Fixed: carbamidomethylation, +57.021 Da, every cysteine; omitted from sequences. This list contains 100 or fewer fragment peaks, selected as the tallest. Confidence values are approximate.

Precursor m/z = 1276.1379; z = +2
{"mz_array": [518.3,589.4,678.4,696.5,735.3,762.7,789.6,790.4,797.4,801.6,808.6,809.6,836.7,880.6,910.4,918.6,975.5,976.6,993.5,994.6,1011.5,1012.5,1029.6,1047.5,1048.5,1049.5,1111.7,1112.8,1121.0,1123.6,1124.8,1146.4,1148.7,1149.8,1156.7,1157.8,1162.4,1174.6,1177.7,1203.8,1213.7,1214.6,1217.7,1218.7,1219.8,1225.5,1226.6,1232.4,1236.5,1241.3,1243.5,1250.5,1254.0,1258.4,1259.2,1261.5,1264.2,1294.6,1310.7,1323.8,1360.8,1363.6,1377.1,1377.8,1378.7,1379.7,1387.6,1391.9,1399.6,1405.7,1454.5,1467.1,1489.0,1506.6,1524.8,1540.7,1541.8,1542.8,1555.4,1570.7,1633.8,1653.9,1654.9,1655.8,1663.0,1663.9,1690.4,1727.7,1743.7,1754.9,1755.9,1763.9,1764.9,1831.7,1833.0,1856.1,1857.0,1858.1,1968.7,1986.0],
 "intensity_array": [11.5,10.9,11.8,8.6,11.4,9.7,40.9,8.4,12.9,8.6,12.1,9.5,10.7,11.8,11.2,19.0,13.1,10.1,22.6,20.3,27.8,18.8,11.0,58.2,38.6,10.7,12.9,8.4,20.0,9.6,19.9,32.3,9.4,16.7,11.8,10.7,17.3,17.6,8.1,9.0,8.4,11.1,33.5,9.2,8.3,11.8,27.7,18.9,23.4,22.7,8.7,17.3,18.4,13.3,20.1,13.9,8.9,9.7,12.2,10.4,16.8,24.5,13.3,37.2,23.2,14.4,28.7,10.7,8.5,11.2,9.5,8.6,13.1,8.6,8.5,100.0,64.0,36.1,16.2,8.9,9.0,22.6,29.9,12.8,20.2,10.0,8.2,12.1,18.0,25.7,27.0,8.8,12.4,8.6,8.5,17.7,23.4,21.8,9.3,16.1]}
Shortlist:
* TPLQGAQTTIYCAVEESLANVTGK: 99%
Chemical formula: C109H179N29O39S
Monoisotopic mass: 2550.2636 Da
Error: -0.9 ppm
Share of listed intensity explained: 42%
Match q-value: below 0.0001
Stretches of unproven order: T1-Q7, S17-L18, N20-K24
Explained peaks: 518.3 (y5), 589.4 (y6), 789.6 (y8), 918.6 (y9), 1047.5 (y10), 1217.7 (y12), 1377.8 (y13), 1540.7 (y14), 1653.9 (y15), 1754.9 (y16), 1856.1 (y17), 696.5 (b7), 797.4 (b8), 1011.5 (b10), 1174.6 (b11), 1405.7 (b13), 1633.8 (b15), 678.4 (b7-H2O), 880.6 (b9-H2O), 1156.7 (b11-H2O), 790.4 (y8 M+1), 1012.5 (b10 M+1), 1048.5 (y10 M+1), 1157.8 (b11-H2O M+1), 1218.7 (y12 M+1), 1378.7 (y13 M+1), 1541.8 (y14 M+1), 1755.9 (y16 M+1), 1857.0 (y17 M+1)

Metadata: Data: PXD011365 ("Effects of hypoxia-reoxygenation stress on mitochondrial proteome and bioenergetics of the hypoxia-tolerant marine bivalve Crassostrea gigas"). Material from Magallana gigas was analysed. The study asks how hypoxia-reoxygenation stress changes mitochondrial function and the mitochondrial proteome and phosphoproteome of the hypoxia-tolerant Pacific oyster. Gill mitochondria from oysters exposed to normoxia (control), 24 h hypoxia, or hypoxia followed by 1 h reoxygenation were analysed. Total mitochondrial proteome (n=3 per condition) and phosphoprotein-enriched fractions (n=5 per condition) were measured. Recorded for this sample: material: gill mitochondria; extract: phosphoprotein-enriched mitochondrial proteins. For digestion, trypsin was used. Fragments were measured at unit resolution, so match them within 0.5 m/z.